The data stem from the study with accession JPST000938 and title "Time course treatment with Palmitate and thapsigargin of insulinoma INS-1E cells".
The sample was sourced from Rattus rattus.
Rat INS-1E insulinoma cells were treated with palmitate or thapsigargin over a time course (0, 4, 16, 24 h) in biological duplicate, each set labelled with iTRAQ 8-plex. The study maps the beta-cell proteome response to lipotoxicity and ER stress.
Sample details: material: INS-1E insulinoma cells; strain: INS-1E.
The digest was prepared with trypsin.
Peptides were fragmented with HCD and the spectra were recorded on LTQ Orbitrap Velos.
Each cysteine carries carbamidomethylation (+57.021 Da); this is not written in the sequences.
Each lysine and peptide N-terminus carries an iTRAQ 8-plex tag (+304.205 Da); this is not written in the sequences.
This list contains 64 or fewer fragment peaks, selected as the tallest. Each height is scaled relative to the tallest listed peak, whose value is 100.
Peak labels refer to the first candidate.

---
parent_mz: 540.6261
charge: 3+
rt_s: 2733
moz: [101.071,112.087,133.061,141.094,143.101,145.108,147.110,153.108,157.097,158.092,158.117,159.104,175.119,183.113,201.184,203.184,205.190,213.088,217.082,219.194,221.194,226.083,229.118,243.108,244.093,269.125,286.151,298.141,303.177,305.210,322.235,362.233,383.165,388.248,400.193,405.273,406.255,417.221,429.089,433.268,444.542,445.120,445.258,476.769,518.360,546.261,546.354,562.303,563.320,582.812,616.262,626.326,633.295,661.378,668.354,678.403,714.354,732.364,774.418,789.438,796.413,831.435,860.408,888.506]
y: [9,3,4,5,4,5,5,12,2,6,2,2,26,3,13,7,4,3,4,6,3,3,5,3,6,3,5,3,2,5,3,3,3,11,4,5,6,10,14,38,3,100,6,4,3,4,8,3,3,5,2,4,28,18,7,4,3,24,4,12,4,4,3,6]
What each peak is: y(1) +R (175.119); y(2) +Q (303.177); y(3) +N (417.221); y(4) +E (546.261); y(5) +S (633.295); y(6) +V (732.364); y(7) +V (831.435); b(1) +Q (433.268); b(2) +L (546.354); b(3) +D (661.378); b(4) +Q (789.438); b(5) +V (888.506); y(1)-NH3 (158.092); y(2)-NH3 (286.151); y(3)-NH3 (400.193); y(5)-NH3 (616.262); y(6)-H2O (714.354); a(1) (405.273); a(2) (518.360); Imm-Q (101.071); Imm-R-NH3 (112.087); cleaved tag (305.210)
Candidate peptides:
1. QLDQVVSENQR: 99%
Mods: only the fixed ones
Molecular formula: C60[13C]7H114N21[15N]O24
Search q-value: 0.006
Protein match: Cyclic AMP-dependent transcription factor ATF-6 alpha (Atf6, G3V909)
Location: 345-355
Neutral mass: 1618.856 Da
Stretches of unproven order: none